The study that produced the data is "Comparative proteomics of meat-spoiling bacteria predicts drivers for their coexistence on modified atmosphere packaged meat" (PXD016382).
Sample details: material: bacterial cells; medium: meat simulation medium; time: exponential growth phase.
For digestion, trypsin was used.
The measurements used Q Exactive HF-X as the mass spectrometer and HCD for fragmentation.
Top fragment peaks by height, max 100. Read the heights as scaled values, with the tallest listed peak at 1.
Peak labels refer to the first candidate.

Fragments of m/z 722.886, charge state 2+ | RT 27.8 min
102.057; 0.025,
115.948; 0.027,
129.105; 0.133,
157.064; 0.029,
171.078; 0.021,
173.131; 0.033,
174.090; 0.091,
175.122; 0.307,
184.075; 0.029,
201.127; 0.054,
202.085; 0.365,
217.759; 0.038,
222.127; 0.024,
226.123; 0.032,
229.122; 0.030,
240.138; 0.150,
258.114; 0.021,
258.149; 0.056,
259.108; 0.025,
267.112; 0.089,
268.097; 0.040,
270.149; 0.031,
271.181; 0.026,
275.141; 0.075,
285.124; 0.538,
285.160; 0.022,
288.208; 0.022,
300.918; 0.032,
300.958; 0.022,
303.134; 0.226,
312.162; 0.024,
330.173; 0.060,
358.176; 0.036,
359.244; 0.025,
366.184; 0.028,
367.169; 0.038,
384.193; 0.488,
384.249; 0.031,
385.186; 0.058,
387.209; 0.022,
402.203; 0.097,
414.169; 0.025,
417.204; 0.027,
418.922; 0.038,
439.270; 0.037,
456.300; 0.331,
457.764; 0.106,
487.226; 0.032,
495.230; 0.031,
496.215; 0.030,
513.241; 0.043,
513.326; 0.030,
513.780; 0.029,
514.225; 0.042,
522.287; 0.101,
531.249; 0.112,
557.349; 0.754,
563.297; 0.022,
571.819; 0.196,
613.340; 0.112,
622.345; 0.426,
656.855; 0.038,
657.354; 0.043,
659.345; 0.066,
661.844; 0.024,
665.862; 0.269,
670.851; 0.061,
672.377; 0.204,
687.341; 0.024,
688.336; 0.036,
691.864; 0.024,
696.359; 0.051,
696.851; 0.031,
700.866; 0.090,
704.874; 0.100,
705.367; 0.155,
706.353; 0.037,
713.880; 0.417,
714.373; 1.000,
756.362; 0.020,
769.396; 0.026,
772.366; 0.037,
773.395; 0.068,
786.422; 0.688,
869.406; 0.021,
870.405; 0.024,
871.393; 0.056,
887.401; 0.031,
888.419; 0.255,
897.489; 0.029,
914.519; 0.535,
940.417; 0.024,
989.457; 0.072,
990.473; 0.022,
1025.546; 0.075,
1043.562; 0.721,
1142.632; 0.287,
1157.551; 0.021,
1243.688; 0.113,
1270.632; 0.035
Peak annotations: 175.122 -> y1, 288.208 -> y2, 359.244 -> y3, 456.300 -> y4, 557.349 -> y5, 672.377 -> y6, 786.422 -> y7, 914.519 -> y8, 457.764 -> y8²⁺, 1043.562 -> y9, 522.287 -> y9²⁺, 1142.632 -> y10, 571.819 -> y10²⁺, 1243.688 -> y11, 622.345 -> y11²⁺, 665.862 -> y12²⁺, 202.085 -> b2, 303.134 -> b3, 402.203 -> b4, 531.249 -> b5, 659.345 -> b6, 330.173 -> b6²⁺, 773.395 -> b7, 888.419 -> b8, 1157.551 -> b11, 271.181 -> y2-NH3, 439.270 -> y4-NH3, 769.396 -> y7-NH3, 897.489 -> y8-NH3, 1025.546 -> y9-H2O, 613.340 -> y11-H2O²⁺, 656.855 -> y12-H2O²⁺, 657.354 -> y12-NH3²⁺, 184.075 -> b2-H2O, 285.124 -> b3-H2O, 384.193 -> b4-H2O, 513.241 -> b5-H2O, 514.225 -> b5-NH3, 756.362 -> b7-NH3, 870.405 -> b8-H2O, 871.393 -> b8-NH3, 174.090 -> a2, 275.141 -> a3, 713.880 -> precursor-H2O²⁺, 714.373 -> precursor-NH3²⁺, 173.131 -> int(TV-CO), 201.127 -> int(TV), 229.122 -> int(VE), 240.138 -> int(EK-H2O), 258.149 -> int(EK), 270.149 -> int(TPA), 358.176 -> int(KND), 417.204 -> int(STVE), 102.057 -> immonium E
Leading candidate: NSTVEKNDTPAIR (confidence 99%)
Modifications: none
Calculated monoisotopic mass: 1443.7318 Da
Bonds covered: 12 of 12
Protein: Large ribosomal subunit protein uL30 (rpmD, A0A1D2L5G8)
Taxon: Brochothrix thermosphacta